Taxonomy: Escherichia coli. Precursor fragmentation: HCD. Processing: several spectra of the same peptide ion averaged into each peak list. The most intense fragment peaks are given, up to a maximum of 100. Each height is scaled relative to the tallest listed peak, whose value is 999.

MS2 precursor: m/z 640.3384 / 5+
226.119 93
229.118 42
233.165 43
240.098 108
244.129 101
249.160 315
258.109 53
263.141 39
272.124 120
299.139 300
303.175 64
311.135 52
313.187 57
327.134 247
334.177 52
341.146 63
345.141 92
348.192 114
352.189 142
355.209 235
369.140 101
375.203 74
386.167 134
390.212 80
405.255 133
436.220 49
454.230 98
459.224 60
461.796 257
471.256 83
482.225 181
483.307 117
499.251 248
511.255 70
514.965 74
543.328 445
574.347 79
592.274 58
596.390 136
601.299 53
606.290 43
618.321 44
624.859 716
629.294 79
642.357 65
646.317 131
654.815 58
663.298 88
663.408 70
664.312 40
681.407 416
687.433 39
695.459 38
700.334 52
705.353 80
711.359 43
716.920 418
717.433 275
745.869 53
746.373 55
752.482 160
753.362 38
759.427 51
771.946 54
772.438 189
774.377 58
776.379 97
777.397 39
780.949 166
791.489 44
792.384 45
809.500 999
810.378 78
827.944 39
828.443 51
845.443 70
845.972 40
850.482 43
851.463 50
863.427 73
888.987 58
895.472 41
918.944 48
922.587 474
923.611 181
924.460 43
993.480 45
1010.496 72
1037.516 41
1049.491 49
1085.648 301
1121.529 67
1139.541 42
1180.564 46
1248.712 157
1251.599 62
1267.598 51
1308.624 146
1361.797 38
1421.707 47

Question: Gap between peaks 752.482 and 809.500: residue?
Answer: The separation is 57.018, consistent with glycine (G) at residue mass 57.021.

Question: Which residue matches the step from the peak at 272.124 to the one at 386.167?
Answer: Subtraction gives 114.043, which matches the residue mass of asparagine (N) (114.043).

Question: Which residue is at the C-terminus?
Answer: K, lysine.

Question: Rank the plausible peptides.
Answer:
  N(deam)GVNLFAGDKYAGLSEQALYYIGGVIKHAK | 0.95

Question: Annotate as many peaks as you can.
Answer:
* 240.098 = EQ-H2O internal
* 244.129 = a3
* 258.109 = EQ internal
* 272.124 = b3
* 299.139 = YY-CO internal
* 313.187 = QAL internal
* 327.134 = YY internal
* 334.177 = YIG internal
* 345.141 = SEQ internal
* 348.192 = ALY internal
* 355.209 = y3
* 369.140 = b4-NH3
* 375.203 = NLF internal
* 386.167 = b4
* 405.255 = y8++
* 461.796 = y9++
* 471.256 = a5
* 482.225 = b5-NH3
* 483.307 = y4
* 499.251 = b5
* 511.255 = ALYY internal
* 543.328 = y10++
* 596.390 = y5
* 618.321 = a6
* 624.859 = y11++
* 629.294 = b6-NH3
* 646.317 = b6
* 654.815 = b13++
* 681.407 = y12++
* 695.459 = y6
* 700.334 = b7-NH3
* 711.359 = b14++
* 716.920 = y13++
* 717.433 = y13++ isotope
* 745.869 = b15-H2O++
* 746.373 = a8
* 752.482 = y7
* 772.438 = y14-NH3++
* 774.377 = b8
* 780.949 = y14++
* 809.500 = y8
* 851.463 = y24+++
* 888.987 = y16++
* 918.944 = b18++
* 922.587 = y9
* 1085.648 = y10
* 1180.564 = b11
* 1248.712 = y11
* 1251.599 = b12
* 1308.624 = b13
* 1361.797 = y12
* 1421.707 = b14

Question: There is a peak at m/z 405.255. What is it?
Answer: Identity of m/z 405.255: y8++ - the last 8 residues (GGVIKHAK), charge 2+.